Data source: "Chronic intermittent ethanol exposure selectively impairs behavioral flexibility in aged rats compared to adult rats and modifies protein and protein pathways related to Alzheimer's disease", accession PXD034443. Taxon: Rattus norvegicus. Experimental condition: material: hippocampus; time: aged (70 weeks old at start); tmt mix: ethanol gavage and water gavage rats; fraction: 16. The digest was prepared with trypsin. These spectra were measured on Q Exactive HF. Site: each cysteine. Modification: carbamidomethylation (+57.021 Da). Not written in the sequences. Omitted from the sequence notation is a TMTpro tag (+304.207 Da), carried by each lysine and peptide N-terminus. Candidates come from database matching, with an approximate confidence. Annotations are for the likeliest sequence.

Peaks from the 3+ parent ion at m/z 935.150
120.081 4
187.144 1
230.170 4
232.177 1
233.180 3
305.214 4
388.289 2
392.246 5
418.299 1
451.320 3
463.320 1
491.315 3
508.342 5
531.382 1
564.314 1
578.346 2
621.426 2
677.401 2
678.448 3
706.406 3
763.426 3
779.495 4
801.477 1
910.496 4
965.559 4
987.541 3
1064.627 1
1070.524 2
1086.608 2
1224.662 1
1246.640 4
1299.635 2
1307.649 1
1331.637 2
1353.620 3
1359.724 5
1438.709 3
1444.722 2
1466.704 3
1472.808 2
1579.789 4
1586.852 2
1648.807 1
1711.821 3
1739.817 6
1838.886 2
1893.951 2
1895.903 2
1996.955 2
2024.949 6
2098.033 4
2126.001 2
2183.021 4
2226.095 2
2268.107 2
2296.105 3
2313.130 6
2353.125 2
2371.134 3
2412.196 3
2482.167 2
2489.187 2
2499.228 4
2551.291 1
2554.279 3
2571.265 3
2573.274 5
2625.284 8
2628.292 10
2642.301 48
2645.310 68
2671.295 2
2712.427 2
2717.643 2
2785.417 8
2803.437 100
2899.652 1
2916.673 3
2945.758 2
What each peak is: none
First choice: no reliable match
Observed mass: 2802.428 Da